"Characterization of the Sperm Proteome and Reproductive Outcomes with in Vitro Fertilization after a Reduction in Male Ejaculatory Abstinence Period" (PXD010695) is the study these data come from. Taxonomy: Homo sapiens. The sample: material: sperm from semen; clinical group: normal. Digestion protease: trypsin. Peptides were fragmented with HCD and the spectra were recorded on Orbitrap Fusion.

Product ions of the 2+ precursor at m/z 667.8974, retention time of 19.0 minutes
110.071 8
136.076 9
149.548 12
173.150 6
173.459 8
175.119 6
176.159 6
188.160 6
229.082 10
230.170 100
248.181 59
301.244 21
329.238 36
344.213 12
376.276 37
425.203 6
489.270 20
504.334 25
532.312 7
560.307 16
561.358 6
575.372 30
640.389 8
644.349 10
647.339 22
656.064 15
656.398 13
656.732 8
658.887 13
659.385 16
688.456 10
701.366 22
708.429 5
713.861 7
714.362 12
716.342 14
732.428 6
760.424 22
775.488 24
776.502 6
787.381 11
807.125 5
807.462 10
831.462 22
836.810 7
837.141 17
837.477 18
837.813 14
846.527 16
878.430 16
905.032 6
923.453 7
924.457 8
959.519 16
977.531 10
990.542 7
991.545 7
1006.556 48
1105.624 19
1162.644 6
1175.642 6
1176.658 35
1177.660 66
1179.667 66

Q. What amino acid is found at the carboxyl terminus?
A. Lysine, i.e. K.

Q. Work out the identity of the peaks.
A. y1 +K(tmt) at 376.276 | y2 +Q at 504.334 | y3 +A at 575.372 | y4 +L at 688.456 | y5 +S at 775.488 | y6 +A at 846.527 | y7 +C(cam) at 1006.556 | b1 +(tmt)-V at 329.238 | b2 +C(cam) at 489.270 | b3 +A at 560.307 | b4 +S at 647.339 | b5 +L at 760.424 | b6 +A at 831.462 | b7 +Q at 959.519 | a1 at 301.244 | a3 at 532.312 | a5 at 732.428 | parent-18^2 at 658.887 | parent-17^2 at 659.385 | whole tag at 230.170

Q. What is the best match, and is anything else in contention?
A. (tmt)-VC(cam)ASLAQK(tmt)
Match confidence: 0.99